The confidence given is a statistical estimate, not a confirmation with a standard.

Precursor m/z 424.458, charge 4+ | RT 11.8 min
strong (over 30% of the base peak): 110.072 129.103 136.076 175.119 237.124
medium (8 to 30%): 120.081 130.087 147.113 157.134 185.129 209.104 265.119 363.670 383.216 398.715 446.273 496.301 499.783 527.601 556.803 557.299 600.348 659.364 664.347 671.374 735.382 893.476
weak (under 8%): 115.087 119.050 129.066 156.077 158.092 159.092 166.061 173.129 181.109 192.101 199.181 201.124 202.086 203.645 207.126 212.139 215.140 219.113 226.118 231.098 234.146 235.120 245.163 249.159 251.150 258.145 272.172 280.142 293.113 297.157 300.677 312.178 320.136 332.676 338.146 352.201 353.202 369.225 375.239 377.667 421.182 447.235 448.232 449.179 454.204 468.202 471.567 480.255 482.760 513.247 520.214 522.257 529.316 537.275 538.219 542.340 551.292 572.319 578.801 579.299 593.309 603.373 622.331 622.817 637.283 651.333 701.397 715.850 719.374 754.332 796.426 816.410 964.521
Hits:
1) TYEEAHAPHYIAHR - 99%
Modifications: none
Chemical formula: C76H107N23O22
Monoisotopic mass: 1693.7961 Da
Backbone bonds with an ion: 11 of 13
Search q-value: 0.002
Protein match: Small ribosomal subunit protein uS3m (MRPS24, Q96EL2)
Location: 52-65
Precursor neutral mass: 1693.803 Da
Specificity: one end was not made by the enzyme
Order taken from the database: T1-Y2, E4-A5
Annotated peaks:
110.072,imm. H
136.076,imm. Y
157.134,int. IA-CO
158.092,y(1)-NH3+
175.119,y(1)+
181.109,int. AH-CO
185.129,int. IA
207.126,int. PH-CO
209.104,int. AH
235.120,int. PH
237.124,a(2)+
265.119,b(2)+
280.142,int. AHA
293.113,int. YE
312.178,y(2)+
320.136,int. EAH-H2O
338.146,int. EAH
383.216,y(3)+
398.715,y(6)++
482.760,y(8)++
496.301,y(4)+
551.292,y(9)++
651.333,y(11)++
659.364,y(5)+
715.850,y(12)++
796.426,y(6)+
893.476,y(7)+
964.521,y(8)+

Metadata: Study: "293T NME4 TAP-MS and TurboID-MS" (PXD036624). The sample was sourced from Homo sapiens. Conditions of this sample: strain: HEK293T; material: cells; treatment: bait: NME4. Digestion: trypsin. Tandem mass spectra were obtained on Q Exactive HF by means of HCD fragmentation.